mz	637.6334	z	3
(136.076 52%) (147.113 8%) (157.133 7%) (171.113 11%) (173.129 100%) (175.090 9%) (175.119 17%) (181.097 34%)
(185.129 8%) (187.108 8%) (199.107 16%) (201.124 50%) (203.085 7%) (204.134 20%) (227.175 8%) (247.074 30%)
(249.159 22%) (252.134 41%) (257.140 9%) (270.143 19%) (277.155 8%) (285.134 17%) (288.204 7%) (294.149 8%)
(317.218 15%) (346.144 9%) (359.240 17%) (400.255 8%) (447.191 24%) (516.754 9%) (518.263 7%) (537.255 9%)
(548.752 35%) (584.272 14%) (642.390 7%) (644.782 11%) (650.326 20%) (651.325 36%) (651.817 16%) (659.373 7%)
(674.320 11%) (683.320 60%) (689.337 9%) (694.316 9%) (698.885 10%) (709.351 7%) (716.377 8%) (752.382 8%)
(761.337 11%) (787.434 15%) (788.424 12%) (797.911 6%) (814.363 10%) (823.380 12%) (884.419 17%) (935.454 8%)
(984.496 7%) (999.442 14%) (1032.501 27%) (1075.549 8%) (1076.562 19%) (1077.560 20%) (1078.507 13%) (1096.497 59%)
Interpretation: SLMDVPTAPN(deam)GEKFEM(ox)K 99%
Modified residues: deamidation on N10 and oxidation on M16
Calculated monoisotopic mass: 1909.8802 Da
Error: -0.9 ppm
Bonds covered: 9 of 16
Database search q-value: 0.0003
Stretches of unproven order: S1-L2, M3-D4, P6-T7, G11-E15
Assignments:
(136.076 52%) [?] (147.113 8%) [y_1] (157.133 7%) [?] (171.113 11%) [?] (173.129 100%) [a_2] (175.090 9%) [?] (175.119 17%) [?] (181.097 34%) [?]
(185.129 8%) [?] (187.108 8%) [?] (199.107 16%) [?] (201.124 50%) [b_2] (203.085 7%) [?] (204.134 20%) [?] (227.175 8%) [?] (247.074 30%) [?]
(249.159 22%) [?] (252.134 41%) [internal PTA-H2O] (257.140 9%) [?] (270.143 19%) [internal PTA] (277.155 8%) [?] (285.134 17%) [?] (288.204 7%) [?] (294.149 8%) [y_2]
(317.218 15%) [?] (346.144 9%) [internal MDV] (359.240 17%) [?] (400.255 8%) [?] (447.191 24%) [b_4] (516.754 9%) [y_9-CH4SO 2+] (518.263 7%) [?] (537.255 9%) [?]
(548.752 35%) [y_9 2+] (584.272 14%) [y_10 2+] (642.390 7%) [?] (644.782 11%) [?] (650.326 20%) [?] (651.325 36%) [y_12-CH4SO 2+] (651.817 16%) [?] (659.373 7%) [?]
(674.320 11%) [y_12-H2O 2+] (683.320 60%) [y_12 2+] (689.337 9%) [?] (694.316 9%) [?] (698.885 10%) [?] (709.351 7%) [?] (716.377 8%) [?] (752.382 8%) [?]
(761.337 11%) [?] (787.434 15%) [?] (788.424 12%) [?] (797.911 6%) [?] (814.363 10%) [?] (823.380 12%) [?] (884.419 17%) [y_7] (935.454 8%) [?]
(984.496 7%) [?] (999.442 14%) [y_8] (1032.501 27%) [y_9-CH4SO] (1075.549 8%) [?] (1076.562 19%) [?] (1077.560 20%) [?] (1078.507 13%) [?] (1096.497 59%) [y_9]

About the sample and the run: Sample from Maribacter sp. MAR_2009_72. Recorded for this sample: strain: MAR_2009_72 (DSM 29384); material: cells; medium: HaHa_100V with 0.3 g/L casamino acids; treatment: galactose; dose: 2 g/L; time: harvest at OD600 0.25. Protease used: trypsin. The mass spectrometer used was Q Exactive HF, with HCD as the fragmentation method.